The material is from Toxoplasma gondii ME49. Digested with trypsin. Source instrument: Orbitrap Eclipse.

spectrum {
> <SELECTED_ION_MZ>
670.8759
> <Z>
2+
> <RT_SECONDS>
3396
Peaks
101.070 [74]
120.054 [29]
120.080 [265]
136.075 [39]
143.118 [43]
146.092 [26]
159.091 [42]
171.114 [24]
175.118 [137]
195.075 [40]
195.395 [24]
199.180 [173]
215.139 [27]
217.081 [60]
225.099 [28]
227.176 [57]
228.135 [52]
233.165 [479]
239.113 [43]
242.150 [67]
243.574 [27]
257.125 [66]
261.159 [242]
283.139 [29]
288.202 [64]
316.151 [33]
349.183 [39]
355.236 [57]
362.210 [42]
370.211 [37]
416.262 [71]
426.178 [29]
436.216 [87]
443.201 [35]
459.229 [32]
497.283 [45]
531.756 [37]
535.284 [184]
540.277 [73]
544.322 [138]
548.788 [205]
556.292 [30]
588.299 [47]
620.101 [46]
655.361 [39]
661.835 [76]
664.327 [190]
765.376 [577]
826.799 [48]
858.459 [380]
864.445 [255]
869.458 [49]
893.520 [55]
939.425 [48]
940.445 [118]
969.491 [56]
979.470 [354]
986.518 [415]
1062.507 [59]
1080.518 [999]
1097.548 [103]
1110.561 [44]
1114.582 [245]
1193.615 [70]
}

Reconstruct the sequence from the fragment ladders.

The precursor ion at m/z 670.8759 carries charge 2+, so its neutral mass is 1339.737 Da.

The y ladder begins at 19.018 (water plus a proton) and is read from the C-terminus:
y1 175.118: +156.100 = R
y2 288.202: +113.084 = L/I
y3 416.262: +128.060 = Q
y4 544.322: +128.060 = Q
y6 858.459: +314.137 = a gap that may be Q + W (this step gives no order)
y7 986.518: +128.059 = Q
y8 1114.582: +128.064 = Q
Taking the last y ion from MH+ leaves 226.16 = a gap consistent with L/I + L/I

b ladder, read from the N-terminal end, beginning with a proton (1.007):
b2 227.176: +226.169 = a gap consistent with L/I + L/I
b3 355.236: +128.060 = Q

Result: [226.169 Da]QQ[314.137 Da]QQLR, incomplete where a mass is shown. Mass does not tell L from I, so L stands for either.

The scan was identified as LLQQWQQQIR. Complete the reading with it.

Gap 226.169 -> LL (226.168)
Gap 314.137 -> WQ (314.138)
Its calculated mass is 1339.736 Da, and the precursor gives 1339.737.

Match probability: 99%
Annotated peaks: y1 175.118, y2 288.202, y3 416.262, y4 544.322, y6 858.459, y7 986.518, y8 1114.582, b2 227.176, b3 355.236, y5-NH3 655.361, y7-NH3 969.491, y8-NH3 1097.548, a2 199.180, internal LQQ 370.211, internal QQW 443.201, internal LQQW 556.292, Imm-Q 101.070, Imm-W 159.091
Likely co-fragmented peptide: FLTDVTEVSSSR, 2+, precursor 670.84. Ions: b2 261.159, y3 349.183, b3 362.210, y4 436.216, y5 535.284, y6 664.327, y7 765.376, y8 864.445, y9 979.470, y10 1080.518